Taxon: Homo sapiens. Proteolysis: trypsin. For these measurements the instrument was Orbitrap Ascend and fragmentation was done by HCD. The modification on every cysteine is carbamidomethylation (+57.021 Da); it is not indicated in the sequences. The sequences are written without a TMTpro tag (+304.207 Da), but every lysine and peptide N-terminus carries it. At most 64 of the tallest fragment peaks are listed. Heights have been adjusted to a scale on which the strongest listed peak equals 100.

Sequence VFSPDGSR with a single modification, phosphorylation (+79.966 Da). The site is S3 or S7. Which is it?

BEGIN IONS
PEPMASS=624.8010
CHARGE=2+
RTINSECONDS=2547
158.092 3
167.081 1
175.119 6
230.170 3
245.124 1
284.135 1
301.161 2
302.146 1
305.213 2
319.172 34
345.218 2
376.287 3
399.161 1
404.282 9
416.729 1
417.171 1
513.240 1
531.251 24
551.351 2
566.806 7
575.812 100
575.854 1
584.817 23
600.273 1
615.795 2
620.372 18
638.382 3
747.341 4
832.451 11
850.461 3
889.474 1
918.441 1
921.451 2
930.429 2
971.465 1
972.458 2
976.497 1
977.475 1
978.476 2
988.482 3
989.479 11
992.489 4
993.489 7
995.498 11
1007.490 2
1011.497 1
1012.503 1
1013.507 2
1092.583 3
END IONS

Looking at y3 at 319.172, y5 at 531.251 and b5 at 930.429, the match is with S3, not with S7. Site = S3; peptide = VFS[Phospho]PDGSR.

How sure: 0.99
Labelled peaks: y1 +R 175.12, y3 +GS 319.17, y5 +PD 531.25, b1 +V 404.28, b2 +F 551.35, b5 +S[Phospho]PD 930.43, y1-NH3 158.09, y2-NH3 245.12, y3-H2O 301.16, y3-NH3 302.15, y4-NH3 417.17, y5-H2O 513.24, y6-H3PO4 600.27, y7-H3PO4 747.34, b3-H3PO4 620.37, b5-H3PO4 832.45, b6-H3PO4 889.47, b7-H3PO4 976.50, a1 376.29, p-H3PO4²⁺ 575.81, p-H2O²⁺ 615.80, whole tag 305.21